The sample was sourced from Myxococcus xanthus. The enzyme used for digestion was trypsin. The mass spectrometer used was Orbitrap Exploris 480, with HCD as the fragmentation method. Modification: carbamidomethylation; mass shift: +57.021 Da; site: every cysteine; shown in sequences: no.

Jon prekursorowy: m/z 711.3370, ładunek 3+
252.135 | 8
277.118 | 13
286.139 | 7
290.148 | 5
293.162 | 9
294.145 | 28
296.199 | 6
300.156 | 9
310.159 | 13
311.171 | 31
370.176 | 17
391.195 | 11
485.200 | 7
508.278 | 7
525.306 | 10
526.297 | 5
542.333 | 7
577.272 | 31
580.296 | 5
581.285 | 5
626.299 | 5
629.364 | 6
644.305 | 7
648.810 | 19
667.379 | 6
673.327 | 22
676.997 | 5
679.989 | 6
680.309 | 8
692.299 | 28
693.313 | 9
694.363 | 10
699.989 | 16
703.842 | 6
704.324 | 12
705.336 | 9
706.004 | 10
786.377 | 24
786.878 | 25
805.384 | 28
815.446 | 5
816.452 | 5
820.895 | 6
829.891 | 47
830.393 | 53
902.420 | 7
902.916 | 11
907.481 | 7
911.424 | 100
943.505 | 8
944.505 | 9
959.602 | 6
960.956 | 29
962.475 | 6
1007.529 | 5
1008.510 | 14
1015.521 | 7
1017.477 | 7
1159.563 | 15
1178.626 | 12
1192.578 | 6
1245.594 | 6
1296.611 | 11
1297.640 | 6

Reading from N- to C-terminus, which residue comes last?
Arginine (R).

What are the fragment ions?
- 290.148: y2 +DR
- 391.195: y3 +T
- 577.272: y4 +W
- 692.299: y5 +D
- 805.384: y6 +L
- 1159.563: y7 +K(bio)
- 1296.611: y8 +H
- 648.810: y8^2
- 786.377: y10^2 +FQ
- 829.891: y11^2 +S
- 911.424: y12^2 +Y
- 960.956: y13^2 +V
- 673.327: y14^3 +P
- 311.171: b3 +NPV
- 703.842: y9-H2O^2
- 704.324: y9-NH3^2
- 902.420: y12-H2O^2
- 902.916: y12-NH3^2
- 293.162: b3-H2O
- 294.145: b3-NH3
- 705.336: precursor-H2O^3
- 786.878: y10^2 M+1
- 830.393: y11^2 M+1

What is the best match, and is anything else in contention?
  NPVYSFQHK(bio)LDWTDR (confidence 0.90)